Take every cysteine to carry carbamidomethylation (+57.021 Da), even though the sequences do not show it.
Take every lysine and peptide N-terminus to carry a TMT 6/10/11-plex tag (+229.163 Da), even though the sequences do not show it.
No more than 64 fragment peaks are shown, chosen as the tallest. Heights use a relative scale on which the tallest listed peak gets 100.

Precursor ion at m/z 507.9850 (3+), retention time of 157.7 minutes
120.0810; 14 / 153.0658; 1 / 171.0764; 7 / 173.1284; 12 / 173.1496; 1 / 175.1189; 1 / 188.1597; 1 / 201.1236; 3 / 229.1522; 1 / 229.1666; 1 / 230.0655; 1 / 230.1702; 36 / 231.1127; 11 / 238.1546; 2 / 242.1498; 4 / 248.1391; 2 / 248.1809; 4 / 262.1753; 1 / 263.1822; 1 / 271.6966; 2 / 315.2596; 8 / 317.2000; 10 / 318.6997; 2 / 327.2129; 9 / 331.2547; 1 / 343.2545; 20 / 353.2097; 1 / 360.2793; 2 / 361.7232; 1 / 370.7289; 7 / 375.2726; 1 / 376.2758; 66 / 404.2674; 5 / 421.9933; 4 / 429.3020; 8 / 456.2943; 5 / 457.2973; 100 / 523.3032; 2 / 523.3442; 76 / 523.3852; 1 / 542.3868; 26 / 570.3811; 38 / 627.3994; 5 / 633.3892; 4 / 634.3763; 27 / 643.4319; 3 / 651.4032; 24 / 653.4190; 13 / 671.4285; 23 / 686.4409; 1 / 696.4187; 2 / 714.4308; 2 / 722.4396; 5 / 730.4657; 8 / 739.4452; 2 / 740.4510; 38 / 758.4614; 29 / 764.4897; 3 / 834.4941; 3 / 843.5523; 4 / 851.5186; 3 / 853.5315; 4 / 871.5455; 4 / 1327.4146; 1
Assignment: LNITSLQFK
ID confidence: 99%
Close rivals: none found
Chemical formula: C65[13C]8H122N14[15N]2O18; Calculated mass: 1520.9332 Da; Matched intensity: 85%; Source protein: DNA-directed RNA polymerase I subunit RPA43 (POLR1F, Q3B726); Order taken from the database: none
Assigned peaks: 120.0810 is imm F, 173.1284 is int SL-CO, 201.1236 is int SL, 230.1702 is cleaved tag, 242.1498 is int LQ, 262.1753 is y(2)^2+, 315.2596 is a(1), 343.2545 is b(1), 376.2758 is y(1), 429.3020 is a(2), 457.2973 is b(2), 523.3442 is y(2), 542.3868 is a(3), 570.3811 is b(3), 633.3892 is y(3)-H2O, 634.3763 is y(3)-NH3, 643.4319 is a(4), 651.4032 is y(3), 653.4190 is b(4)-H2O, 671.4285 is b(4), 730.4657 is a(5), 740.4510 is b(5)-H2O, 758.4614 is b(5), 764.4897 is y(4), 834.4941 is y(5)-NH3, 843.5523 is a(6), 851.5186 is y(5), 853.5315 is b(6)-H2O, 871.5455 is b(6)

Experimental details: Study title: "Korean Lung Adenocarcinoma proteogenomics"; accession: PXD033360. The sample originates from Homo sapiens. Recorded for this sample: material: lung tissue; clinical group: never-smoker lung adenocarcinoma without EGFR or ALK alteration; extract: tryptic peptides, high-pH reversed-phase fraction, global proteome; fraction: 5. Proteins were cut into peptides with trypsin. Mass spectrometer: Q Exactive. Fragmentation method: HCD.